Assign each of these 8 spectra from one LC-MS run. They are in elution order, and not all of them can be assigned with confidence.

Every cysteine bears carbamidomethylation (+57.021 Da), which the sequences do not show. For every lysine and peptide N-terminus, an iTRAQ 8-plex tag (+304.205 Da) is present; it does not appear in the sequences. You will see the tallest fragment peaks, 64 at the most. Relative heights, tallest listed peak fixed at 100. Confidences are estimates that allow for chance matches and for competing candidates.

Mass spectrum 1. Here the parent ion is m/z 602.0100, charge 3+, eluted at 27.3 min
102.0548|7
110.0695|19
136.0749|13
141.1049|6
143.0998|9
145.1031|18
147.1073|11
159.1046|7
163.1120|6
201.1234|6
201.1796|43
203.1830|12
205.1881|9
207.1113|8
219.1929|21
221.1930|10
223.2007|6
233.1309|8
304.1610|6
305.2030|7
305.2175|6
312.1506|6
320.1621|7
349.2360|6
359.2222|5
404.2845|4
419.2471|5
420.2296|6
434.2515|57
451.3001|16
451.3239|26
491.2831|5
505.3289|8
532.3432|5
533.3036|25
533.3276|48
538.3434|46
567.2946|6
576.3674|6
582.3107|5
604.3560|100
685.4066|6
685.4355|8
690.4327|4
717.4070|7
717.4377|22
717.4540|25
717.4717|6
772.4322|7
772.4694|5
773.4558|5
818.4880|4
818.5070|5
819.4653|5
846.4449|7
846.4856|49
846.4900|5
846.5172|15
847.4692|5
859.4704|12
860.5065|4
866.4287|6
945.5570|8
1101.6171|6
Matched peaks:
102.0548	imm(E)
434.2515	b1
451.3239	y1
505.3289	a2
533.3276	b2
538.3434	y2
576.3674	a3
604.3560	b3
685.4066	y3
717.4377	b4
772.4322	y4
818.4880	a5
846.4856	b5
859.4704	y5
945.5570	b6
1101.6171	b8-H2O
Call: EVALEVSSFSK 95%
Chemical formula: C67[13C]14H134N18[15N]2O25

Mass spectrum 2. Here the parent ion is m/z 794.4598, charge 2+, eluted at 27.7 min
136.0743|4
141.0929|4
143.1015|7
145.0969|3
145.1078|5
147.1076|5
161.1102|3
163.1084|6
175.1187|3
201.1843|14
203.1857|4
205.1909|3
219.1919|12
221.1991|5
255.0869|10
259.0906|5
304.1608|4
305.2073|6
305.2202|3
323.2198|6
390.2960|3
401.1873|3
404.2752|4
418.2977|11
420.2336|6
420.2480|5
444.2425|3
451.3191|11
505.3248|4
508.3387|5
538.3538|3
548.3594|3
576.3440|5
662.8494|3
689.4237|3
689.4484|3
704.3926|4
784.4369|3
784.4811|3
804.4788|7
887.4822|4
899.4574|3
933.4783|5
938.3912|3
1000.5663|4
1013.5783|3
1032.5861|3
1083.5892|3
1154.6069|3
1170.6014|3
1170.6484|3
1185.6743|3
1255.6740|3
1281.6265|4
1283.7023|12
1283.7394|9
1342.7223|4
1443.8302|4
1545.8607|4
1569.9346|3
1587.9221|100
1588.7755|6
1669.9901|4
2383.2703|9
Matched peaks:
390.2960	a1
418.2977	b1
451.3191	y1
505.3248	b2
508.3387	y2
689.4484	b4
784.4369	y4
804.4788	b5
1083.5892	y7
1170.6484	y8
1587.9221	precursor
Call: LSAIDFEGK 90%
Chemical formula: C58[13C]14H118N16[15N]2O21

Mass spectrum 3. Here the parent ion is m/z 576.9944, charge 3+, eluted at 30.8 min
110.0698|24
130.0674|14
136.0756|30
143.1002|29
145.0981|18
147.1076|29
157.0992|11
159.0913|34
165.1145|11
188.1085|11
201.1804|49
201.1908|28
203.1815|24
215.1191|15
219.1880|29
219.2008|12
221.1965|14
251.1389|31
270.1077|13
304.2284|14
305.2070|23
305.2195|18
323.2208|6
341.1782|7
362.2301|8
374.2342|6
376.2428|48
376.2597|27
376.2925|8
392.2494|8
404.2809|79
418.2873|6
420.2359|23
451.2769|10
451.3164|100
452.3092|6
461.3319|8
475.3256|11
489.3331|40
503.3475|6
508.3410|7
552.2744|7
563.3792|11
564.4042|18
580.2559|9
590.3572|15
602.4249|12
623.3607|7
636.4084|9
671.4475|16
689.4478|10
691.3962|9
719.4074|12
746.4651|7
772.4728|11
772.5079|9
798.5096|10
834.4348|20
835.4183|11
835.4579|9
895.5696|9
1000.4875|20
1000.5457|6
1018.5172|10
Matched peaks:
159.0913	imm(W)
376.2925	a1
404.2809	b1
451.3164	y1
564.4042	y2
590.3572	b2
691.3962	a3
719.4074	b3
798.5096	y4
834.4348	b4
895.5696	y5
1000.4875	b6-H2O
1018.5172	b6
Call: VWEDPSFIK 99%
Chemical formula: C68[13C]14H125N17[15N]2O21

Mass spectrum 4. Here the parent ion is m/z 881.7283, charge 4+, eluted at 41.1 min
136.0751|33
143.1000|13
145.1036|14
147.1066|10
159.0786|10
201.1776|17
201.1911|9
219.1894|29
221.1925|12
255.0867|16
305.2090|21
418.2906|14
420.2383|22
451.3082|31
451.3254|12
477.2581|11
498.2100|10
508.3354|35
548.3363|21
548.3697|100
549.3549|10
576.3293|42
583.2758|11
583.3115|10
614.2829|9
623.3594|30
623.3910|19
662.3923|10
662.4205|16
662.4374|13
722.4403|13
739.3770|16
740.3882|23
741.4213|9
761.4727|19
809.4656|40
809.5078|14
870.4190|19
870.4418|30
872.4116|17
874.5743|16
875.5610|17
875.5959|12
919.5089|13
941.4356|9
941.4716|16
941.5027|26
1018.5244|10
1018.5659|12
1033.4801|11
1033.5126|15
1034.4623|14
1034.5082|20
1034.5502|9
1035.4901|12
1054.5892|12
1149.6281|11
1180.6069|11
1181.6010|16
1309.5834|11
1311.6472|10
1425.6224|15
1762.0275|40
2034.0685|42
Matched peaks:
136.0751	imm(Y)
451.3254	y1
508.3354	y2
583.3115	b2
623.3594	y3
722.4403	y4
809.4656	y5
941.5027	b6
1054.5892	b7
2034.0685	b13
Call: YDSTLGIFDADVKPVGEDAISVDGK 90%
Chemical formula: C136[13C]21H251N36[15N]3O51
Likely interfering peptide: DGVYMYFEDNAGVIVNPK/3 at m/z 880.45, with b3 576.3293, y3 662.4205, b5 870.4418, y5 874.5743

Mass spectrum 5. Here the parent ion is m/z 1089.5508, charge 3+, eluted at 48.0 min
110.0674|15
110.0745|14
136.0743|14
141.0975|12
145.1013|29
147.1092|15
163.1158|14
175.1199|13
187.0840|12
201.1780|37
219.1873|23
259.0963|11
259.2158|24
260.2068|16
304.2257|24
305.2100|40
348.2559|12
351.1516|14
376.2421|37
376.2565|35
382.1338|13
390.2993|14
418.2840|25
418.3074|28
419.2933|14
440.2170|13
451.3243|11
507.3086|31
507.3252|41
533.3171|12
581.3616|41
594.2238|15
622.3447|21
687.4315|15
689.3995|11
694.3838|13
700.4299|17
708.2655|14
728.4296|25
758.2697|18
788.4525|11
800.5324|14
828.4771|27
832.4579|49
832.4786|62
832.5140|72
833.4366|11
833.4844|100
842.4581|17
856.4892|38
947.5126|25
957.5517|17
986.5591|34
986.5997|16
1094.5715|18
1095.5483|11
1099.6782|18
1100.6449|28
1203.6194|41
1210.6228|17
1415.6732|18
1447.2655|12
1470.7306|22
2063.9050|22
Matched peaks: none
Call: no peptide assigned

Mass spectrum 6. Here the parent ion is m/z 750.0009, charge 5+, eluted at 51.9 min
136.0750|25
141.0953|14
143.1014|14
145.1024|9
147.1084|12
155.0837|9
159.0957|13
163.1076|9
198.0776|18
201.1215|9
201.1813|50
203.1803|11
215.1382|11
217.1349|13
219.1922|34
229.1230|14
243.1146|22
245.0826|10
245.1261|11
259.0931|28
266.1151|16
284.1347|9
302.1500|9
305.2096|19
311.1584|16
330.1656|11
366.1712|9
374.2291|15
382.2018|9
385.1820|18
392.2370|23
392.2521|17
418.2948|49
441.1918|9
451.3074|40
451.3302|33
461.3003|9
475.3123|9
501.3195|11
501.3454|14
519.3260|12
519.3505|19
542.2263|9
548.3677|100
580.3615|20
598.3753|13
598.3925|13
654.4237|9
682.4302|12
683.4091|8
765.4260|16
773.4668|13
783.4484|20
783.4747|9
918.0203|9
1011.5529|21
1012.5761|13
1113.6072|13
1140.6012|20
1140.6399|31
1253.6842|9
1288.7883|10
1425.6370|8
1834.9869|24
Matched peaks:
136.0750	imm(Y)
302.1500	GPF internal
305.2096	intact tag
330.1656	TLD internal
418.2948	b1
519.3505	b2
580.3615	y2
654.4237	a3
773.4668	y8++
783.4484	b4
918.0203	y11++
1011.5529	b6
1140.6012	b7
1253.6842	b8
1288.7883	y5
1834.9869	y11
Call: LTYTLDEIEGPFEVSSDGTVKFEEK 90%
Chemical formula: C148[13C]21H265N36[15N]3O55

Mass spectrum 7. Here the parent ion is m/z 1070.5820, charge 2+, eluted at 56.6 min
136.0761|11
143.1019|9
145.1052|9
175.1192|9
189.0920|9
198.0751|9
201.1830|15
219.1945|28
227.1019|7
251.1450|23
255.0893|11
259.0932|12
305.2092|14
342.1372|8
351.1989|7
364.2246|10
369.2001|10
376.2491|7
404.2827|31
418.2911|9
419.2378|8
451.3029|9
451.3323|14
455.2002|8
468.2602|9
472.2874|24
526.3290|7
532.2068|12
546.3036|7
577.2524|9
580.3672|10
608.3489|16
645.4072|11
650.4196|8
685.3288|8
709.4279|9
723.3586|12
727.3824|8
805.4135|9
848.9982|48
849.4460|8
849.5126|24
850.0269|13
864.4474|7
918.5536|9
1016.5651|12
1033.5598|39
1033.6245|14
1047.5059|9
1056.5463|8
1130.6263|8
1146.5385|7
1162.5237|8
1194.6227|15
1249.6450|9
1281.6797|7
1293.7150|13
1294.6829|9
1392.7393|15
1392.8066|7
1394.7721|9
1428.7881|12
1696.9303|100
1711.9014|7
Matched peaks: none
Call: no confident match

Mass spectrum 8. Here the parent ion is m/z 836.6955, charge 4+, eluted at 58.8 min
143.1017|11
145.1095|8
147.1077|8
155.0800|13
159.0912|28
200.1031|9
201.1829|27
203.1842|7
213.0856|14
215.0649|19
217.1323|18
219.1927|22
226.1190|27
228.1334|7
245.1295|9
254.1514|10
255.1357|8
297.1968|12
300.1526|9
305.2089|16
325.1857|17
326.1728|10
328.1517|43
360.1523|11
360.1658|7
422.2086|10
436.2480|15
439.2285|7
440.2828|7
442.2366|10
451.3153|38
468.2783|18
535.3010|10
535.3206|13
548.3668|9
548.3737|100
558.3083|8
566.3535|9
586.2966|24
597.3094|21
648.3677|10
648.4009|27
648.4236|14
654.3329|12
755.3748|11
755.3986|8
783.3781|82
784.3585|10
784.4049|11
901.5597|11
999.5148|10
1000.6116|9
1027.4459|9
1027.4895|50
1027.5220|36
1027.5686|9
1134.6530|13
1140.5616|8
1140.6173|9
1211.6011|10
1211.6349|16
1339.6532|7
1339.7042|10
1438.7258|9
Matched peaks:
159.0912	imm(W)
226.1190	PGA internal
228.1334	GAV internal
305.2089	intact tag
325.1857	LNP internal
360.1523	FPD internal
439.2285	PGAVN internal
440.2828	a1
451.3153	y1
468.2783	b1
548.3737	y2
586.2966	PGAVNF internal
597.3094	b2
654.3329	b3
783.3781	b4
1027.4895	b6
1134.6530	y7
1140.5616	b7
1211.6349	b8
1339.7042	b9
1438.7258	b10
Call: YEGEPFLAQVWPGAVNFPDFLNPK 90%
Chemical formula: C146[13C]14H231N35[15N]2O41

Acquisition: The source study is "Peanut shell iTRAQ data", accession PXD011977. The sample was sourced from Arachis hypogaea. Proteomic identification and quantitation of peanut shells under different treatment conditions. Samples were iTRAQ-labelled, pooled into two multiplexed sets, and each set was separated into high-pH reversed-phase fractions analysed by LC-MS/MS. iTRAQ-labelled peptides pooled, fractionated by high-pH (pH 9.8) reversed-phase HPLC on a Prominence system, fractions analysed on a TripleTOF 5600. Conditions of this sample: run type: fraction series; material: shell; extract: high-pH reversed-phase peptide fraction; itraq channels: mixed treatment conditions. The digest was prepared with trypsin. Mass spectrometer used: TripleTOF 5600.